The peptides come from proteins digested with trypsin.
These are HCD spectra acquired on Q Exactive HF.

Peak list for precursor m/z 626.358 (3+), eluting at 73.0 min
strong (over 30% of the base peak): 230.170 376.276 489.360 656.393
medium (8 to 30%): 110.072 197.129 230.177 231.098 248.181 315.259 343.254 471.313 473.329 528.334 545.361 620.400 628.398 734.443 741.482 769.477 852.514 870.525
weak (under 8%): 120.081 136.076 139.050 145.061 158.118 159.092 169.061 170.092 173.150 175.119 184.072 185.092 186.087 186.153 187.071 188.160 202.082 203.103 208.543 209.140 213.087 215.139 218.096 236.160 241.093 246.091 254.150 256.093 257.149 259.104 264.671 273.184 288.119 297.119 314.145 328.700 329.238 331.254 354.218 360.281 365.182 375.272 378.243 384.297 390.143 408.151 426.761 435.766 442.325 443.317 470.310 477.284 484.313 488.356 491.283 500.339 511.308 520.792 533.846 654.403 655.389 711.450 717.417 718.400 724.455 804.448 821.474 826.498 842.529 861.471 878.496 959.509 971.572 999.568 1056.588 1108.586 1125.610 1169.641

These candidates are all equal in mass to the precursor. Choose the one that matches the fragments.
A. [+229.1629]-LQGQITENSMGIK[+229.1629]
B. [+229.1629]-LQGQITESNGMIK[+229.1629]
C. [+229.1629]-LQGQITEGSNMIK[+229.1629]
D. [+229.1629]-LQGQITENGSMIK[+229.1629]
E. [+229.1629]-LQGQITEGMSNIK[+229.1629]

Final answer: C, [+229.1629]-LQGQITEGSNMIK[+229.1629].

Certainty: 99%
Marked peaks: {"376.276": "y1", "489.360": "y2", "620.400": "y3", "734.443": "y4", "821.474": "y5", "878.496": "y6", "1108.586": "y8", "343.254": "b1", "471.313": "b2", "528.334": "b3", "656.393": "b4", "769.477": "b5", "870.525": "b6", "999.568": "b7", "1056.588": "b8", "717.417": "y4-NH3", "804.448": "y5-NH3", "861.471": "y6-NH3", "511.308": "b3-NH3", "852.514": "b6-H2O", "1125.610": "b9-H2O", "315.259": "a1", "443.317": "a2", "500.339": "a3", "628.398": "a4", "741.482": "a5", "842.529": "a6", "971.572": "a7", "145.061": "int(GS)", "169.061": "int(EG-H2O)", "184.072": "int(SN-H2O)", "186.087": "int(QG)", "187.071": "int(EG)", "197.129": "int(IT-H2O)", "202.082": "int(SN)", "203.103": "int(TE-CO)", "213.087": "int(TE-H2O)", "215.139": "int(IT)", "218.096": "int(NM-CO)", "231.098": "int(TE)", "241.093": "int(GSN-H2O)", "246.091": "int(NM)", "259.104": "int(GSN)", "288.119": "int(TEG)", "314.145": "int(QGQ)", "390.143": "int(GSNM)", "230.170": "tag ion"}